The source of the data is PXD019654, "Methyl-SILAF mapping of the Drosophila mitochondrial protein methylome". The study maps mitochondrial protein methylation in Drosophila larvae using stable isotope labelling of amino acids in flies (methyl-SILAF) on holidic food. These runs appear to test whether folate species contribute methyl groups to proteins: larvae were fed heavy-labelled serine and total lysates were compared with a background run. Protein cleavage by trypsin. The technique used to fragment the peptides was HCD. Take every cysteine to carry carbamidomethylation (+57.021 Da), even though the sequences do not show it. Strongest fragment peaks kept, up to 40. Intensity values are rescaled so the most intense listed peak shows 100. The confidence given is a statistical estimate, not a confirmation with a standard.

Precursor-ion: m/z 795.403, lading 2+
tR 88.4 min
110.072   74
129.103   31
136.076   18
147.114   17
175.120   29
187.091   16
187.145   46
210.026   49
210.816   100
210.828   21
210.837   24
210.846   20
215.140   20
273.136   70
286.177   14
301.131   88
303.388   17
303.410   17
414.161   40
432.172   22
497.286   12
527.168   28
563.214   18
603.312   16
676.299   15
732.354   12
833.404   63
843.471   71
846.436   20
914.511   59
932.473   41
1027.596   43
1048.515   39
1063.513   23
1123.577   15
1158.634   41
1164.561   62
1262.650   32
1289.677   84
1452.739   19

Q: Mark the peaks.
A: y1 175.12 | y7 843.47 | y8 914.51 | y9 1027.60 | y10 1158.63 | y11 1289.68 | y12 1452.74 | b2 301.13 | b3 432.17 | b4 563.21 | b5 676.30 | b3-H2O 414.16 | a2 273.14 | TI-CO internal 187.15 | TI internal 215.14 | imm(H) 110.07 | imm(Y) 136.08

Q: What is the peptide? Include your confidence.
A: {"HYMMIAPTIQQTR": 0.99}

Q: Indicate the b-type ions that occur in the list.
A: b2, b3, b4 and b5.

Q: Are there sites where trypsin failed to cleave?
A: None were missed.